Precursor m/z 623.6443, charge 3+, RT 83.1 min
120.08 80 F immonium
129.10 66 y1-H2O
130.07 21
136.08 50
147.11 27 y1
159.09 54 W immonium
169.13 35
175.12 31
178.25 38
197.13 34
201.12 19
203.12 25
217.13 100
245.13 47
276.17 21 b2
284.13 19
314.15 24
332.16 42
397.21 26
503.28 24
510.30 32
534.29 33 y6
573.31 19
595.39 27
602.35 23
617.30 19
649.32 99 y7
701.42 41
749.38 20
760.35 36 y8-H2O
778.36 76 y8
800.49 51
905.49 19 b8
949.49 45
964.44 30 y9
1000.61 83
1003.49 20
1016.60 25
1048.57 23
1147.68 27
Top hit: FKLPNGFTWEDGSGSVK
Assignment confidence: probable
Mods: none
Molecular formula: C86H125N21O26
Precursor mass error: +0.3 ppm
Share of listed intensity explained: 35%
Organism: Moorella thermoacetica
Order not fixed by the main ion series: F1-K2, L3-T8, G12-V16

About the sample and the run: The sample was obtained from Moorella thermoacetica ATCC 39073. Recorded for this sample: strain: ATCC 39073. The digestion used trypsin. Fragment spectra were generated by HCD and measured on Orbitrap Fusion Lumos.